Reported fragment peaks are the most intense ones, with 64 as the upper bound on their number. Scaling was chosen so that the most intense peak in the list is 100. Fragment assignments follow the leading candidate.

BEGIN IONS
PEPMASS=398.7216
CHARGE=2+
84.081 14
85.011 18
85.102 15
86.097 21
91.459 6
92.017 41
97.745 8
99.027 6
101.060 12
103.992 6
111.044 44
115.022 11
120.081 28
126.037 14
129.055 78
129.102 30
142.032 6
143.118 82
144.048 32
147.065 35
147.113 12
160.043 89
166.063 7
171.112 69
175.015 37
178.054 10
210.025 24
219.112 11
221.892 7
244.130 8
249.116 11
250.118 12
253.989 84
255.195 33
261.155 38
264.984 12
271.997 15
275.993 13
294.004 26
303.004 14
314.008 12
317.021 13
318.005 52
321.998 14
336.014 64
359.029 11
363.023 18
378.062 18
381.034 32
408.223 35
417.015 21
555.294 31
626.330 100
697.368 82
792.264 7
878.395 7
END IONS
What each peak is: 147.113 y1 | 261.155 y2 | 408.223 y3 | 555.294 y4 | 626.330 y5 | 697.368 y6 | 171.112 b2 | 129.102 y1-H2O | 244.130 y2-NH3 | 143.118 a2 | 84.081 imm(K-NH3) | 120.081 imm(F)
Peptide call: VAAFFNK
Confidence: very high
Modifications: none
Elemental formula: C39H57N9O9
Intensity explained: 34%
Bonds covered: 6 of 6
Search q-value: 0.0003

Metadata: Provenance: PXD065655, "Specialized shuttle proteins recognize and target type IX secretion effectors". Sample species: Flavobacterium johnsoniae. Experimental condition: strain: CJ1827 (streptomycin-resistant derivative of ATCC 17061); material: cell lysate; medium: Casitone Yeast Extract (CYE); extract: anti-GFP co-immunoprecipitation after DSSO cross-linking. Protein digestion was performed with trypsin. Note that the instrument was Q Exactive Plus. Where isotope peaks gave a fragment's charge, it was converted to its singly charged m/z.